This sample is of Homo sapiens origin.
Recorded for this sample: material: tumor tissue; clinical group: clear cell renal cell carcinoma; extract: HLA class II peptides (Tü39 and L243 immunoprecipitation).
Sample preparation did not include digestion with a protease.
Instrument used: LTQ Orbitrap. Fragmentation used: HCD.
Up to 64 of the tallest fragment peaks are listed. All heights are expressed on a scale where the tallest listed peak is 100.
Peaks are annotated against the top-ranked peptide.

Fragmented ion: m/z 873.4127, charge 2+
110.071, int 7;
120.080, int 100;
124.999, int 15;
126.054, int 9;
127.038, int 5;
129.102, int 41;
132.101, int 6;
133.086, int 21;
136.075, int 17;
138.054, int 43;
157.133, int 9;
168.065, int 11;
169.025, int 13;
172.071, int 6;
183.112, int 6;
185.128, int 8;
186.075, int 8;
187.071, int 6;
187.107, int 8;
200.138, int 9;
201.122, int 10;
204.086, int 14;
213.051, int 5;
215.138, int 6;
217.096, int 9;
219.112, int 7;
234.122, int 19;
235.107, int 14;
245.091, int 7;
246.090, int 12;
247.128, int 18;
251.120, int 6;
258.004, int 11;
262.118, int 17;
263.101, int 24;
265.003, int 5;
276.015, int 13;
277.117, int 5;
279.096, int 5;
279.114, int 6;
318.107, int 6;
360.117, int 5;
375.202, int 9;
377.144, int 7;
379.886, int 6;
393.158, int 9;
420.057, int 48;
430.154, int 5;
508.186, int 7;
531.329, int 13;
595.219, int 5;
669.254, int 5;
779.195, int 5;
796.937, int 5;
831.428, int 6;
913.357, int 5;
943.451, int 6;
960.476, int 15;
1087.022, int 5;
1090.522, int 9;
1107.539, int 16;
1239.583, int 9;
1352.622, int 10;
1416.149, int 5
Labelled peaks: 132.101: y1, 247.128: y2, 200.138: b2, 531.329: b5, 831.428: b8, 960.476: b9, 1107.539: b10, 1352.622: b12, 183.112: b2-NH3, 943.451: b9-NH3, 1090.522: b10-NH3, 377.144: int. NFD, 393.158: int. FMN, 430.154: int. NGEE, 508.186: int. MNFD, 120.080: F immonium
Interpretation: AKFALNGEEFMNFDL
Probability: 0.98
Modifications: none; Theoretical neutral mass: 1744.8131 Da; Precursor error: -1.3 ppm; Bonds covered: 8 of 14; Observed mass: 1744.811 Da; Residues the ladder does not order: A1-K2, F3-L5, N6-E8, M11-N12